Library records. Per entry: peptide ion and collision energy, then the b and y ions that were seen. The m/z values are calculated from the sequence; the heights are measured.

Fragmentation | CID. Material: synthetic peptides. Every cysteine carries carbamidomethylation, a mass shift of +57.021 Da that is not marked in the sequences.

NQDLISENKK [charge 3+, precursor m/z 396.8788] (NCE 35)
243.109;19 b2
303.166;30 y5^2
359.708;48 y6^2
416.250;52 y7^2
471.220;7 b4
473.764;100 y8^2
537.793;26 y9^2
605.325;11 y5

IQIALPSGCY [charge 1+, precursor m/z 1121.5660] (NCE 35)
342.112;1 y2
399.133;1 y3
426.271;3 b4
486.165;1 y4
539.355;4 b5
583.218;100 y5
696.302;20 y6
723.440;1 b7
767.339;7 y7
780.461;3 b8
880.423;7 y8
940.492;11 b9

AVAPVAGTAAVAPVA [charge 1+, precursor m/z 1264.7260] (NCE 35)
566.330;1 b7
667.377;9 b8
738.414;24 b9
809.452;28 b10
827.462;2 y10
908.520;60 b11
979.557;100 b12
1023.583;6 y12
1076.610;3 b13
1094.620;4 y13
1175.678;19 b14

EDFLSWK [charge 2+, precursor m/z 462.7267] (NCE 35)
245.077;3 b2
333.192;25 y2
340.692;2 y5^2
392.145;1 b3
398.205;1 y6^2
420.224;100 y3
505.229;1 b4
533.308;10 y4
680.377;6 y5
778.341;2 b6

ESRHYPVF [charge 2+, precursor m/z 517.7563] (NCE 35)
166.086;6 y1
265.155;2 y2
331.668;1 y5^2
337.156;3 b5^2
362.207;26 y3
373.183;3 b3
385.683;30 b6^2
435.217;100 b7^2
453.235;8 y7^2
510.242;9 b4
525.271;6 y4
662.330;1 y5
673.305;40 b5
869.426;4 b7

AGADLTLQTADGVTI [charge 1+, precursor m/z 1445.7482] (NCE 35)
529.262;2 b6
642.346;4 b7
770.404;11 b8
804.410;5 y8
871.452;9 b9
917.494;2 y9
942.489;9 b10
1018.542;2 y10
1057.516;28 b11
1114.537;10 b12
1213.606;100 b13
1314.654;26 b14